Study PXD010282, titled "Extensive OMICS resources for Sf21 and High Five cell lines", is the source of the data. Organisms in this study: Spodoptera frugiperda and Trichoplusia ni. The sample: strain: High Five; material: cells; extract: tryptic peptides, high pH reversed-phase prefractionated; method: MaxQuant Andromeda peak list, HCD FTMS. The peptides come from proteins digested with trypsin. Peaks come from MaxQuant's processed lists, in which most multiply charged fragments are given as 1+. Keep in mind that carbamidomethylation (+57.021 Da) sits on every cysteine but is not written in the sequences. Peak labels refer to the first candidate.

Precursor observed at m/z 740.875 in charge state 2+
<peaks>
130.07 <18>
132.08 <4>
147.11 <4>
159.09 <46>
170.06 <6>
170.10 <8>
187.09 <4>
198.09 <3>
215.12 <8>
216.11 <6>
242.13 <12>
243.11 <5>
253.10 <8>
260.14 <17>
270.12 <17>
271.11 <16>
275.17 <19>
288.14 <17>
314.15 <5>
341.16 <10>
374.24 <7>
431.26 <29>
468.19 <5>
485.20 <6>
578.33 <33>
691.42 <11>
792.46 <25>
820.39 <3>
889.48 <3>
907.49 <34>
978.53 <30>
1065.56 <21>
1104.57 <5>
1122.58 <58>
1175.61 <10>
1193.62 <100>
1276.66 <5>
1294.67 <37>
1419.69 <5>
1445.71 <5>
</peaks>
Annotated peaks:
ion	m/z
y(1) +K	147.11
y(3) +GA	275.17
y(4) +V	374.24
y(5) +G	431.26
y(6) +F	578.33
y(7) +L	691.42
y(8) +T	792.46
y(9) +D	907.49
y(10) +A	978.53
y(11) +S	1065.56
y(12) +G	1122.58
y(13) +A	1193.62
y(14) +T	1294.67
b(2) +WT	288.14
y(9)-18	889.48
y(12)-18	1104.57
y(13)-18	1175.61
y(14)-18	1276.66
b(2)-18	270.12
b(3)-18	341.16
a(2)	260.14
imm. W	159.09
Sequences that fit:
- WTAGSADTLFGVGAK [99%]
Calculated mass: 1479.7358 Da
Matched intensity: 81%